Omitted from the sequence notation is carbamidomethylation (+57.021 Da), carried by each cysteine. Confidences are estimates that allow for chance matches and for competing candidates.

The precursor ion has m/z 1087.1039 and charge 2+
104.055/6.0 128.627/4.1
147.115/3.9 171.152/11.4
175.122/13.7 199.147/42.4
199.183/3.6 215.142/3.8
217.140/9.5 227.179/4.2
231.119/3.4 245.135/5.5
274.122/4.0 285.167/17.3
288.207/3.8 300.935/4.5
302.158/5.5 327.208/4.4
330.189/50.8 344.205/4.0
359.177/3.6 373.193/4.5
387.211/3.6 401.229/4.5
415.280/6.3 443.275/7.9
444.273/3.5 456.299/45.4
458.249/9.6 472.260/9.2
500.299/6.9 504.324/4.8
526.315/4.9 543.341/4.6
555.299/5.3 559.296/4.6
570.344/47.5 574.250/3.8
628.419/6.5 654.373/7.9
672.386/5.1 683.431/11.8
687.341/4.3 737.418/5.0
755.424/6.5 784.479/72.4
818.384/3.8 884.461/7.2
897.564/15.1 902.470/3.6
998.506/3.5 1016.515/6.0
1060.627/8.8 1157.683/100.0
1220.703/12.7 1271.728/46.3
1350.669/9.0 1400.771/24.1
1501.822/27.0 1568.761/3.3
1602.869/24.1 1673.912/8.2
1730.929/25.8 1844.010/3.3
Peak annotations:
175.122,y1
288.207,y2
456.299,y4
570.344,y5
683.431,y6
784.479,y7
897.564,y8
1060.627,y9
1157.683,y10
1271.728,y11
1400.771,y12
1501.822,y13
1602.869,y14
1673.912,y15
1730.929,y16
1844.010,y17
199.147,b2
330.189,b3
443.275,b4
500.299,b5
672.386,b7
902.470,b9
1016.515,b10
654.373,b7-H2O
755.424,b8-H2O
884.461,b9-H2O
998.506,b10-H2O
171.152,a2
415.280,a4
215.142,int. IT
217.140,int. MI-CO
231.119,int. VM
245.135,int. MI
302.158,int. MIG
344.205,int. VMI
373.193,int. MIGA
401.229,int. VMIG
104.055,imm(M)
Proposed peptide: VVMIGATTENPYITINPAIR
Reliability: 99%
PTMs: none | Cleavages seen: 17 of 19 | From protein: Replication-associated recombination protein A (RAK27_16415, A0AAW9JXB9)

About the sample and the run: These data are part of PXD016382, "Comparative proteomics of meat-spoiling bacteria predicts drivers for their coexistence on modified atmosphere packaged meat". The sample: material: bacterial cells; medium: meat simulation medium; time: exponential growth phase. For digestion, trypsin was used. Mass spectrometer: Q Exactive HF-X. Fragmentation method: HCD.